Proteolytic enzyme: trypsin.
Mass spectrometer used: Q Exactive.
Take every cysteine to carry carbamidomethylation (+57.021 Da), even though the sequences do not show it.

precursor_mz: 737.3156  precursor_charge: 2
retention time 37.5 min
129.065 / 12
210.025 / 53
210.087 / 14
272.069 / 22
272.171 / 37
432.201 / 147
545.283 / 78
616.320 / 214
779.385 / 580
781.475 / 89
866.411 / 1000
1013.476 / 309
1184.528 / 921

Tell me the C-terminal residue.
Arginine (R)

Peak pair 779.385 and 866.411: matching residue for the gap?
Observed 87.026, residue mass 87.032, matched to serine (S).

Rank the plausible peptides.
ECGNFSYAICPR - almost certain, 99%

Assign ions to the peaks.
272.069 = b(2)-H2O; 272.171 = y(2); 432.201 = y(3); 545.283 = y(4); 616.320 = y(5); 779.385 = y(6); 866.411 = y(7); 1013.476 = y(8); 1184.528 = y(10)

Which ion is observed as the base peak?
m/z 866.411 is assigned as y(7), that is, the last 7 residues (SYAICPR), charge 1+.

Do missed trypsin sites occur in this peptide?
No missed sites.